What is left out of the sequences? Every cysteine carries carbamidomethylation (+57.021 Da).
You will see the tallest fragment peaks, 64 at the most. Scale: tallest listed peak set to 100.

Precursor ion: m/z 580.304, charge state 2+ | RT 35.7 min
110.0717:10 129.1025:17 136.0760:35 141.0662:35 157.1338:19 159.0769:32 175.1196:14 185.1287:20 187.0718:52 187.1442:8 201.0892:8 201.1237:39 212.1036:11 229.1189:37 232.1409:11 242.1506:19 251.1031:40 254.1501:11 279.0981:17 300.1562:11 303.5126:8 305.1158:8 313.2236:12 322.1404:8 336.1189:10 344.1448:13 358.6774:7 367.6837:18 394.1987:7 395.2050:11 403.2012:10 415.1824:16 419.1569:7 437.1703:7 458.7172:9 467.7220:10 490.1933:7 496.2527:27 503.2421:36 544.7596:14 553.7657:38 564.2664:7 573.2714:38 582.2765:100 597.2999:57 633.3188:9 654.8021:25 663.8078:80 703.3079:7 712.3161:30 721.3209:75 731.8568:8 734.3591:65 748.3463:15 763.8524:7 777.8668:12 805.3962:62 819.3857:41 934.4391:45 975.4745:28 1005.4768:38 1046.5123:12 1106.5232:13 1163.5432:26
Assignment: IAGVADETEVR [very likely, 90%]
PTMs: none | Calculated monoisotopic mass: 1158.5881 Da | Bond coverage: 7 of 10
Peak annotations:
157.1338  a2
175.1196  y1
185.1287  b2
242.1506  b3
633.3188  y5
748.3463  y6
819.3857  y7
975.4745  y9
1046.5123  y10
Probable second peptide in the scan: ADIDYGTAEAHTTYGR (3+), giving b2 187.0718, y2 232.1409, b3 300.1562, y3 395.2050, b4 415.1824, y4 496.2527, y5 597.2999, y6 734.3591, y7 805.3962, y8 934.4391, y9 1005.4768, y10 1106.5232, y11 1163.5432

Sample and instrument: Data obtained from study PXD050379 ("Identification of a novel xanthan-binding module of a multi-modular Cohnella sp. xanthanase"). Source organism: Cohnella sp. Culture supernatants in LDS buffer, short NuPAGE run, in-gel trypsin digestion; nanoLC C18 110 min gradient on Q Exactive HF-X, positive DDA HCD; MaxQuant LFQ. The protease here was trypsin. The peptide ions were fragmented by HCD.